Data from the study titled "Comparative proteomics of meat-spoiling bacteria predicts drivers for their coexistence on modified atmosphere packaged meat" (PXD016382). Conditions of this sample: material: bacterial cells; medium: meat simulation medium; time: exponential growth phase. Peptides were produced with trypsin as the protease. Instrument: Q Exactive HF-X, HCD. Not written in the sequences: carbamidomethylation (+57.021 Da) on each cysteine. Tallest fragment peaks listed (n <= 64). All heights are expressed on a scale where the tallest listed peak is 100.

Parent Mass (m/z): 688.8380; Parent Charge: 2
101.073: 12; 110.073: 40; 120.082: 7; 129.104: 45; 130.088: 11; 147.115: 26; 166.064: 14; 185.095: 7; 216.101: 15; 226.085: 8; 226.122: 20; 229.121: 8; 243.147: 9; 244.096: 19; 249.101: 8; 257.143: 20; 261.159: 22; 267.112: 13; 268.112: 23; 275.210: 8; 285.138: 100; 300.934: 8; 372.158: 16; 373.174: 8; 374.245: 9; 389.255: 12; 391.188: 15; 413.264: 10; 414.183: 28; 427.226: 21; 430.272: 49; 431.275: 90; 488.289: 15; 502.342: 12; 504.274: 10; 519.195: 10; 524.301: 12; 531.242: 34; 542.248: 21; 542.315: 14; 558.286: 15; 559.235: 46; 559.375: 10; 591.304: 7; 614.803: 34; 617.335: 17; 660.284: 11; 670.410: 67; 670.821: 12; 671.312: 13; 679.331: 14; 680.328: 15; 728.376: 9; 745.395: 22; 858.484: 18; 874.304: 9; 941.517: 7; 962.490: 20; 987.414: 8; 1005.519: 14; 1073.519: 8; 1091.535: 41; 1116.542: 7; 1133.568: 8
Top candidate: NEQM[+15.9949]LQENLNK (99%)
Modifications: oxidation on M4; Monoisotopic mass: 1375.6402 Da; Precursor error: +15.4 ppm; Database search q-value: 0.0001; Source protein: Octanoyl-[GcvH]:protein N-octanoyltransferase (lipL, A0AAW9K9E8); Location: 276-286; Measured neutral mass: 1375.661 Da; Order taken from the database: N1-E2
Assignments: 101.073 = immonium Q, 129.104 = y1-H2O, 130.088 = y1-NH3, 147.115 = y1, 216.101 = a2, 226.085 = b2-H2O, 243.147 = y2-H2O, 244.096 = b2, 261.159 = y2, 372.158 = b3, 374.245 = y3, 488.289 = y4, 519.195 = b4, 558.286 = y9-H2O²⁺, 617.335 = y5, 680.328 = precursor-NH3²⁺, 745.395 = y6, 858.484 = y7, 941.517 = y8-CH4SO, 1005.519 = y8, 1116.542 = y9-NH3